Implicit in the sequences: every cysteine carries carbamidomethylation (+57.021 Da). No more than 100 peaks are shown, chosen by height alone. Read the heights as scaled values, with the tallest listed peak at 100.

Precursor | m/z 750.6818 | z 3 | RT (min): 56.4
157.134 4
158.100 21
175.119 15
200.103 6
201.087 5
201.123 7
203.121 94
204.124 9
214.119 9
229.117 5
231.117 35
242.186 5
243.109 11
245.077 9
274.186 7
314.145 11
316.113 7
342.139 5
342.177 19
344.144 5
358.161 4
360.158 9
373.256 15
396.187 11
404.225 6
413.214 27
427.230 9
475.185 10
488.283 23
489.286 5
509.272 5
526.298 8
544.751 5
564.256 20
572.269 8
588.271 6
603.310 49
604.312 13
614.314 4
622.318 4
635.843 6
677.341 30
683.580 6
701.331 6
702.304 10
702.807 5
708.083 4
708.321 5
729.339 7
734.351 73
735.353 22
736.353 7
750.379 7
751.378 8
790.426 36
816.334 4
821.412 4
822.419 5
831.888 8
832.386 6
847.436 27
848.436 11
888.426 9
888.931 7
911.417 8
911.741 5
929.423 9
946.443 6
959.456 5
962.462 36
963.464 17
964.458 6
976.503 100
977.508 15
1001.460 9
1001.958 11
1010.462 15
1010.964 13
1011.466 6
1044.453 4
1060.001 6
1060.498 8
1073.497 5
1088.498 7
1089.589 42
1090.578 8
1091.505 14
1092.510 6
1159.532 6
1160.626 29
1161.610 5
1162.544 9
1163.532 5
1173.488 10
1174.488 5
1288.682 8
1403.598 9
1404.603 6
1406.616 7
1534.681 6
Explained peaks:
y1	175.12
y2	274.19
y3	373.26
y4	488.28
y5	603.31
y6	734.35
y7	847.44
y8	962.46
y9	1091.51
y10	1162.54
y12	1406.62
y13	1534.68
y14++	831.89
y15++	888.43
y17++	1010.46
y18++	1060.00
b2	231.12
b3	360.16
b4	475.19
b5	588.27
b8	959.46
b9	1088.50
b9++	544.75
b10	1159.53
b12	1403.60
b12++	702.30
y9-H2O	1073.50
y17-H2O++	1001.46
a2	203.12
a9	1060.50
int(EA)	201.09
int(VE-CO)	201.12
int(VE)	229.12
int(LK)	242.19
int(ED)	245.08
int(DEA)	316.11
int(VED)	344.14
int(EDL)	358.16
a2 iso1	204.12
y4 iso1	489.29
y5 iso1	604.31
b12++ iso1	702.81
y6 iso1	735.35
y6 iso2	736.35
y14++ iso1	832.39
y7 iso1	848.44
y15++ iso1	888.93
y8 iso1	963.46
y17-H2O++ iso1	1001.96
y17++ iso1	1010.96
y17++ iso2	1011.47
y9 iso1	1092.51
b12 iso1	1404.60
Assignment: MVEDLKQDEAQ[Deamidated]DLMDDVVR, probability 0.99
Formula: C92H152N24O37S2; Calculated mass: 2249.0192 Da; Precursor error: +2.0 ppm; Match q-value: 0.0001; Protein match: Uncharacterized protein (PSYICH_LOCUS1702, A0A9P0CBI3); Location: 151-169; Organism: Psylliodes chrysocephalus

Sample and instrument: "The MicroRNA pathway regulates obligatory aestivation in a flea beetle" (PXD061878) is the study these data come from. Organism(s): Psylliodes chrysocephalus. Conditions of this sample: material: whole body, adult females (pool of 4). Proteins were proteolysed with trypsin. Acquisition details: instrument Q Exactive, fragmentation HCD.